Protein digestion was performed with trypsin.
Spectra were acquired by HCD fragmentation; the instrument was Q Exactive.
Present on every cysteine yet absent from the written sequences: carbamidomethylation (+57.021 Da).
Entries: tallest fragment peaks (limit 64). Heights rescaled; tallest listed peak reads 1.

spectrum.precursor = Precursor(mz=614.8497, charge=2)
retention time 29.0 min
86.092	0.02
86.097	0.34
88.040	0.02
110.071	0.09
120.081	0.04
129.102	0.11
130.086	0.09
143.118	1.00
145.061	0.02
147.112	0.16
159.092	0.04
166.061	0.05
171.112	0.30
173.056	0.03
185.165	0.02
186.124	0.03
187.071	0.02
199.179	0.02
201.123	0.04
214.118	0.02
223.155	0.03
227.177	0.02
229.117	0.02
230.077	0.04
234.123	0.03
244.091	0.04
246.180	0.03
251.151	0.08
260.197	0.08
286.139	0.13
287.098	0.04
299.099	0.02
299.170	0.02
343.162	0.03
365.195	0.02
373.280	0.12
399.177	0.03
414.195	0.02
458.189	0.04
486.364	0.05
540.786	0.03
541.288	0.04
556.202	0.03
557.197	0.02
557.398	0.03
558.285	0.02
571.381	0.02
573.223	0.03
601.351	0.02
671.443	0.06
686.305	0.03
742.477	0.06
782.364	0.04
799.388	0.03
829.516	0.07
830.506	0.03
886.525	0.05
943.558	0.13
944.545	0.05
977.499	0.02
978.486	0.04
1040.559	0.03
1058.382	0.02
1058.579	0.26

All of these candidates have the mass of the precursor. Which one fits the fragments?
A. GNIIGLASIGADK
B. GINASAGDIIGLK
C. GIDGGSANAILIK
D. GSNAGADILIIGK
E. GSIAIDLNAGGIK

Choose C, GIDGGSANAILIK. b and y ions matched: 2 for A, 7 for B, 14 for C, 5 for D and 3 for E.

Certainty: 99%
Labelled peaks: 86.10 -> L/I immonium, 88.04 -> D immonium, 129.10 -> y1-H2O, 130.09 -> y1-NH3, 143.12 -> a2, 145.06 -> internal GS, 147.11 -> y1, 171.11 -> b2, 173.06 -> internal DG, 199.18 -> internal IL-CO, 201.12 -> internal ID-CO, 227.18 -> internal IL, 229.12 -> internal ID, 230.08 -> internal DGG, 260.20 -> y2, 286.14 -> b3, 299.17 -> internal NAI, 343.16 -> b4, 373.28 -> y3, 486.36 -> y4, 557.40 -> y5, 671.44 -> y6, 742.48 -> y7, 829.52 -> y8, 886.53 -> y9, 943.56 -> y10, 1040.56 -> y11-H2O, 1058.58 -> y11